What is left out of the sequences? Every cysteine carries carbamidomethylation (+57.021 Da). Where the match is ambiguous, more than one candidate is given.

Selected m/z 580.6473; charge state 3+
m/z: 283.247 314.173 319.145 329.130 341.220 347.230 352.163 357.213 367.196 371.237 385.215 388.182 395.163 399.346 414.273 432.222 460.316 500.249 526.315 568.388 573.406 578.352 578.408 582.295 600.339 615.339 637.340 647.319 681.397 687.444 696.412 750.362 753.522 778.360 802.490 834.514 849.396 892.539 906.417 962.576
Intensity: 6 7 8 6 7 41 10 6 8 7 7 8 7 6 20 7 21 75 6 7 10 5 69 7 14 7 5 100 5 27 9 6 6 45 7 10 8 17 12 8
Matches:
1. RLDDFMAGFNLISLK (0.99)
Calculated mass: 1738.9076 Da | Precursor error: +7.1 ppm | Matched intensity: 57% | Cleavages seen: 9 of 14 | Organism: Hordeum vulgare | Order not shown by the fragments: R1-D4, S13-K15
Ions assigned: 347.230 (y3 +SLK), 460.316 (y4 +I), 573.406 (y5 +L), 687.444 (y6 +N), 834.514 (y7 +F), 962.576 (y9 +AG), 500.249 (b4), 647.319 (b5 +F), 778.360 (b6 +M), 849.396 (b7 +A), 906.417 (b8 +G), 750.362 (a6), 341.220 (NLI internal)

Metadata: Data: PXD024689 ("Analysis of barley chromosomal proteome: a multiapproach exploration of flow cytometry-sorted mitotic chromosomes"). Source organism: Hordeum vulgare. The study characterises the proteome of barley mitotic metaphase chromosomes purified by flow cytometric sorting, testing several nuclease-assisted protein extraction and peptide fractionation protocols. Enrichment of chromosomal proteins was assessed against the original root-tip homogenate and the chromosome-depleted fraction. Sample details: strain: Morex. Digestion: trypsin. Recorded on maXis.